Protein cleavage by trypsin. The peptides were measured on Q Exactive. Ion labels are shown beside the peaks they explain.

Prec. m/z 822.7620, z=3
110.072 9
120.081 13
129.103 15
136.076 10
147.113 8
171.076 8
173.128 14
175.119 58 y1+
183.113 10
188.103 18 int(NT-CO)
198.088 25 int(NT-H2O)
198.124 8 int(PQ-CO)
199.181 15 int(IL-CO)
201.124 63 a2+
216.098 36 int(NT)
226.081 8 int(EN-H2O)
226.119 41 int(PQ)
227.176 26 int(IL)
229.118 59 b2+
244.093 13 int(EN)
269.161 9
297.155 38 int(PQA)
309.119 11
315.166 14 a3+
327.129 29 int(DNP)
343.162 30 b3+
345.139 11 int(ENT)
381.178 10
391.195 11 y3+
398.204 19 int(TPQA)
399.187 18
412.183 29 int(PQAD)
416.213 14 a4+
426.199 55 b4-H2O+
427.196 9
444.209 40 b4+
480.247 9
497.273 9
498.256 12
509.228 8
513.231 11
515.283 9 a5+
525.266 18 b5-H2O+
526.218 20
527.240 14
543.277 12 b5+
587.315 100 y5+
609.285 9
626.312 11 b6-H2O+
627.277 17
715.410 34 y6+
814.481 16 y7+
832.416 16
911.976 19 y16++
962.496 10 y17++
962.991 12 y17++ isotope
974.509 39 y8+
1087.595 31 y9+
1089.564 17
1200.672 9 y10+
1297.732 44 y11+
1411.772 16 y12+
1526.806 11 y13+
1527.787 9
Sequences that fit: {"VENTVTPQADNPILC[+57.0215]VKPVTDR": "99%"}
Calculated mass: 2465.2584 Da
Precursor mass error: +2.3 ppm
Intensity explained: 78%
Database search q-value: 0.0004
Precursor neutral mass: 2465.264 Da
Residues whose order the peaks leave open: V1-E2, P7-A9, P18-V19, T20-D21